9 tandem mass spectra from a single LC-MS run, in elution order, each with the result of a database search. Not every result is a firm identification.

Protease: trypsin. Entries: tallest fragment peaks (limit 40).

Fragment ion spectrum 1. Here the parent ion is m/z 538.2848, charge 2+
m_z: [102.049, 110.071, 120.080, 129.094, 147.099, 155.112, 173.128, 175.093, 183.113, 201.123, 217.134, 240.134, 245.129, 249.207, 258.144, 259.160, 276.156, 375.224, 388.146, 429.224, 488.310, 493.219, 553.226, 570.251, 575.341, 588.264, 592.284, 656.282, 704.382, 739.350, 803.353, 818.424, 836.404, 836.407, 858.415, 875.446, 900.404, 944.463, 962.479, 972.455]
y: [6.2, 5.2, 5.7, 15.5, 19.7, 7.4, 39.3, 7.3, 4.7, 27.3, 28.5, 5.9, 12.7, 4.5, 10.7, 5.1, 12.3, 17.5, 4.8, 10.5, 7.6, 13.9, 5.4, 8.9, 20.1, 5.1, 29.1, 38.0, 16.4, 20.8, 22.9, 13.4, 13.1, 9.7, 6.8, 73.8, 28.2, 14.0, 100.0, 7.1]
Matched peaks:
mz,ion
276.16,y2
375.22,y3
488.31,y4
575.34,y5
704.38,y6
818.42,y7
875.45,y8
962.48,y9
201.12,b2
258.14,b3
588.26,b6
858.42,y8-NH3
429.22,y8-H2O^2
944.46,y9-H2O
183.11,b2-H2O
240.13,b3-H2O
570.25,b6-H2O
173.13,a2
388.15,int(SGNE)
Match: LSGNESLVEK
Est. probability: 99%

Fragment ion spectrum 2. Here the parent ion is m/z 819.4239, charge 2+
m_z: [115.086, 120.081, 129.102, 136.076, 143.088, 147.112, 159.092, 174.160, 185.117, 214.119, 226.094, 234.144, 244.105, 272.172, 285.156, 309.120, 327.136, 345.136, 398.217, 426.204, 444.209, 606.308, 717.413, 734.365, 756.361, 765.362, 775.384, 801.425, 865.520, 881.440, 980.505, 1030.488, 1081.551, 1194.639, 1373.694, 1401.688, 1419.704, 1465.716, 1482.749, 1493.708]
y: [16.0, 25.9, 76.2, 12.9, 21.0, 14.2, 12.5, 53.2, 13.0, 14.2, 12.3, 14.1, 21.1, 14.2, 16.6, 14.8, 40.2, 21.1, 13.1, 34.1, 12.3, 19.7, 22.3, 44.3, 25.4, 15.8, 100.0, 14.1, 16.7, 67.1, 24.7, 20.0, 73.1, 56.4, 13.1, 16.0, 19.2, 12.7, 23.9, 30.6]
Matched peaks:
mz,ion
147.11,y1
234.14,y2
606.31,y6
734.37,y8
881.44,y9
980.51,y10
1081.55,y11
1194.64,y12
345.14,b3
444.21,b4
129.10,y1-H2O
426.20,b4-H2O
120.08,F immonium
Match: ENTVITVFGASGDLSK
Est. probability: 99%

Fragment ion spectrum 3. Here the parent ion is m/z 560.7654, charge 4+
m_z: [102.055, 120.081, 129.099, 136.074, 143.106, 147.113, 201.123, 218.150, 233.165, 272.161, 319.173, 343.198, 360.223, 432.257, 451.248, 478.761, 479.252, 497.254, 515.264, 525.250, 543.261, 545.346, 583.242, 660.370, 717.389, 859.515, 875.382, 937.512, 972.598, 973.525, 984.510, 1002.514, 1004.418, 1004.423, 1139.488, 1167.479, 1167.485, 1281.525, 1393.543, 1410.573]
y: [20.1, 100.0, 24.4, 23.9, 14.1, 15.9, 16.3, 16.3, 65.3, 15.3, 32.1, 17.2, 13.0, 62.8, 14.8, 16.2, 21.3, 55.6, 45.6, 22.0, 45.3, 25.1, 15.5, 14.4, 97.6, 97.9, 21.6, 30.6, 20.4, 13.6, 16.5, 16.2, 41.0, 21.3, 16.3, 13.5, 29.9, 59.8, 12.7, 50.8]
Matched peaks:
mz,ion
319.17,y3
432.26,y4
545.35,y5
660.37,y6
717.39,y7
875.38,b7
1004.42,b8
1167.49,b9
1281.53,b10
1410.57,b11
1393.54,b11-NH3
1139.49,a9
102.06,E immonium
136.07,Y immonium
Match: GHDIHWEEYNEIGDILSGR
Est. probability: 99%

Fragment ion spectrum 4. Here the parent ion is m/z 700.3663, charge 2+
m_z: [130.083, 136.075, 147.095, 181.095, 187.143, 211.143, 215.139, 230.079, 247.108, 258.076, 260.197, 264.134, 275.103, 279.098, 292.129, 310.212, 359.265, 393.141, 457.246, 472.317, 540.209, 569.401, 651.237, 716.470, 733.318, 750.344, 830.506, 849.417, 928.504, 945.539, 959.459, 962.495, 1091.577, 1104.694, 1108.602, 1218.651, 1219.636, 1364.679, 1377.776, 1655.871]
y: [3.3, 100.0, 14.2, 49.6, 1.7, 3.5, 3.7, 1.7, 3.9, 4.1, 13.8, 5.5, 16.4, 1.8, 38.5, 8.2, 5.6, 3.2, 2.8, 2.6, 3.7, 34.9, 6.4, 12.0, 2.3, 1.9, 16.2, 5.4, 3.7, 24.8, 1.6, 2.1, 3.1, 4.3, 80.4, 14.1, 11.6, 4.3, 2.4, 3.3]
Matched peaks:
mz,ion
260.20,y2
359.27,y3
569.40,y5
716.47,y6
830.51,y7
945.54,y8
1108.60,y9
292.13,b2
1091.58,y9-NH3
1218.65,y10-H2O
1219.64,y10-NH3
275.10,b2-NH3
264.13,a2
211.14,int(PL)
230.08,int(DN)
279.10,int(YD)
310.21,int(PLV)
393.14,int(YDN)
540.21,int(YDNF)
136.08,Y immonium
Match: YQYDNFPLVLK
Est. probability: 99%

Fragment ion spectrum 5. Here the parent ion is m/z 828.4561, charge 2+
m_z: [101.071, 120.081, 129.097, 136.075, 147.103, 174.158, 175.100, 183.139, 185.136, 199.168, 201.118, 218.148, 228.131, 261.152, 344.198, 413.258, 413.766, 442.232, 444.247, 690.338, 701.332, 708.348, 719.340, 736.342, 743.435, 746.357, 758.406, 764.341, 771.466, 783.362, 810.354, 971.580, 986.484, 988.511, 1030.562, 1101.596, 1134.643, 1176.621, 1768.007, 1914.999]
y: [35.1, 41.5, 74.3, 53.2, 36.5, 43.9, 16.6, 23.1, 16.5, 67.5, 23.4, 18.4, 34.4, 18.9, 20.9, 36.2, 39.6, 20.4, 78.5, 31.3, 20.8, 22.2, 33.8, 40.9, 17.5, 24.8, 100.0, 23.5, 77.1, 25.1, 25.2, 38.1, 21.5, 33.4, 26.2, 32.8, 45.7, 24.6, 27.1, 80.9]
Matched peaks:
mz,ion
218.15,y2
444.25,y4
743.44,y7
988.51,y9
1101.60,y10
Match: LLGGDVINMSVIPEAK
Est. probability: 90%

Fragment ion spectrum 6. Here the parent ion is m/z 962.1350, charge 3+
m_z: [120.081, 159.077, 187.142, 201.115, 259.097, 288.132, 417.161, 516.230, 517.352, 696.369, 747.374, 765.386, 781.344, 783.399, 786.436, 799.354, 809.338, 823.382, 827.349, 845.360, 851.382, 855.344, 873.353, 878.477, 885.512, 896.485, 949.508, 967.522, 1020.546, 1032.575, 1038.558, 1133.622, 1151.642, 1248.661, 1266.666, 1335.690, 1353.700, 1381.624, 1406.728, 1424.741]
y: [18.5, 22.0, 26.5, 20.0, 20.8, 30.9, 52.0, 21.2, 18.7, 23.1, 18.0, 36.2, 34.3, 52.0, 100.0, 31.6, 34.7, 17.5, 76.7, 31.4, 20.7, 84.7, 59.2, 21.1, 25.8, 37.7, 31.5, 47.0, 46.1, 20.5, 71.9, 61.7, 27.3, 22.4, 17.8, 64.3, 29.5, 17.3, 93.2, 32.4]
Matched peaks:
mz,ion
1381.62,y12
187.14,a2
120.08,F immonium
Match: TLSNVTSATISIDSLADGFDYHSSINR
Est. probability: 60%

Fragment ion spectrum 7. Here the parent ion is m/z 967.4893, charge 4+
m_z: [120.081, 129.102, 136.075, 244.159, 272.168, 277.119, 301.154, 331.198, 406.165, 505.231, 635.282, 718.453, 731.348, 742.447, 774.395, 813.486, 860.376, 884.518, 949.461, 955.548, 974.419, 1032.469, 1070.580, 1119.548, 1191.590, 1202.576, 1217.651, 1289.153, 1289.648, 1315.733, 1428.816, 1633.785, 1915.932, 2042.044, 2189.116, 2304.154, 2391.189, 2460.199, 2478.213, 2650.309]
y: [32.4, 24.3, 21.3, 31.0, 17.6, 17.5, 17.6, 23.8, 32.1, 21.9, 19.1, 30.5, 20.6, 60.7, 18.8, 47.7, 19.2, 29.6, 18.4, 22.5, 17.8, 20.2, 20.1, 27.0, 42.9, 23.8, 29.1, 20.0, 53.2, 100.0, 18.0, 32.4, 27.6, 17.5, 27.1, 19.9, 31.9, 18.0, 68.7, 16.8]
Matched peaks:
mz,ion
331.20,y3
742.45,y7
813.49,y8
884.52,y9
955.55,y10
1070.58,y11
1217.65,y12
2042.04,y20
2189.12,y21
2304.15,y22
2391.19,y23
2478.21,y24
1289.15,y25^2
1191.59,b11
2650.31,b25
129.10,y1-H2O
2460.20,y24-H2O
1289.65,p^3
120.08,F immonium
136.08,Y immonium
Match: LKDVVGYTEDAVVSSDFLGDTHSTIFDAAAGIQLSPK
Est. probability: 90%

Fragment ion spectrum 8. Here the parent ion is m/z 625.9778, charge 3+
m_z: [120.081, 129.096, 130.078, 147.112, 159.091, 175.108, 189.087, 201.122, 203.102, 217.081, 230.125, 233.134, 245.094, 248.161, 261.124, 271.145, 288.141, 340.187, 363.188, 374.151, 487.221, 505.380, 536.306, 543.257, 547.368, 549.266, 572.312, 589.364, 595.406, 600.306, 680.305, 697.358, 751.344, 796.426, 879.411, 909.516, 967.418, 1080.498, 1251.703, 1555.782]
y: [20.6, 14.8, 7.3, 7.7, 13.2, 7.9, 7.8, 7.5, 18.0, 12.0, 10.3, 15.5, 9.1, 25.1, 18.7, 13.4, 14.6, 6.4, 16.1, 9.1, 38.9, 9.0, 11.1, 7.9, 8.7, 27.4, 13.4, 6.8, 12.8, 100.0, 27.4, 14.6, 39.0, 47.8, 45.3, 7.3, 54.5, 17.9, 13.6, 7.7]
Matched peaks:
mz,ion
147.11,y1
248.16,y2
363.19,y3
549.27,y4
680.31,y5
751.34,y6
967.42,y8
1080.50,y9
245.09,b2
487.22,b4
600.31,b5
697.36,b6
796.43,b7
909.52,b8
536.31,b5-CH4SO
572.31,a5
189.09,int(SE-CO)
201.12,int(LS)
217.08,int(SE)
340.19,int(PEL)
159.09,W immonium
Match: M(ox)PELIPVLSEAMWDTK
Est. probability: 99%

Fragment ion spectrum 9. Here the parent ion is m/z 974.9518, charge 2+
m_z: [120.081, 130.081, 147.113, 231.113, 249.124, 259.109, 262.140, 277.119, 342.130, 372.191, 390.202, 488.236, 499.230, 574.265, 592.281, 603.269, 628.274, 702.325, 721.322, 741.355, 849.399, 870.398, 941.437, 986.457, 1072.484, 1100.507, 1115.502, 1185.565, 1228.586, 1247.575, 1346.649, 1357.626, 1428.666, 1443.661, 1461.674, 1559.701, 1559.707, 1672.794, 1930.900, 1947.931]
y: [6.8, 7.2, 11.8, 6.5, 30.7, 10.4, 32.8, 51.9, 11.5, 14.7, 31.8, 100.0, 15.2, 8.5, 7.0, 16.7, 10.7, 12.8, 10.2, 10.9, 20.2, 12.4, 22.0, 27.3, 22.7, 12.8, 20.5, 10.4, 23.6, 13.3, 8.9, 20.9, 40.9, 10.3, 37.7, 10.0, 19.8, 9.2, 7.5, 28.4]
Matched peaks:
mz,ion
147.11,y1
262.14,y2
488.24,y4
603.27,y5
702.33,y6
849.40,y7
986.46,y8
1115.50,y9
1228.59,y10
1357.63,y11
1428.67,y12
1559.71,y13
1672.79,y14
277.12,b2
390.20,b3
592.28,b5
721.32,b6
1100.51,b9
1247.58,b10
1346.65,b11
1461.67,b12
259.11,b2-H2O
372.19,b3-H2O
574.27,b5-H2O
1443.66,b12-H2O
249.12,a2
342.13,int(DPE)
499.23,int(HFVD)
120.08,F immonium
Match: EFLMAEIEHFVDPEDK
Est. probability: 99%